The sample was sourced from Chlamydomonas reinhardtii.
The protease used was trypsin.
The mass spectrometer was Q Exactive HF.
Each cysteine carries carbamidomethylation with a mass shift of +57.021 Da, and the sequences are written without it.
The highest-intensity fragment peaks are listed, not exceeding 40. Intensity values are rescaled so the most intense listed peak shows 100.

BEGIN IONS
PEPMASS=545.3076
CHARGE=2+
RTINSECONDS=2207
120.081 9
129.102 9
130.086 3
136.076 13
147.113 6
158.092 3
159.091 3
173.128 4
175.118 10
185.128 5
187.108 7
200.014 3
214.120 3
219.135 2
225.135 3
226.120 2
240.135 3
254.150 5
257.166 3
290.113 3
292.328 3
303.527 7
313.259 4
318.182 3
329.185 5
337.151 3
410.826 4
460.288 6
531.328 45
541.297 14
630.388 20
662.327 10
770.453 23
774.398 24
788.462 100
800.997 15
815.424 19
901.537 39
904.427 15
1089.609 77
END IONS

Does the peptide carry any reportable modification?
Modifications to report: none.

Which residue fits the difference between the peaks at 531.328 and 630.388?
Observed difference: 99.060. Matching residue: valine (V). Residue mass: 99.068.

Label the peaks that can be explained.
158.092	y1-NH3
175.118	y1
185.128	IA internal
460.288	y4
531.328	y5
630.388	y6
770.453	y8-H2O
788.462	y8
901.537	y9
1089.609	prec

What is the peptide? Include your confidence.
* GMLGTVATIAR	near certain, 99%

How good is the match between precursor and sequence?
Referenced to the computed m/z of 545.3079, the error is -0.5 ppm.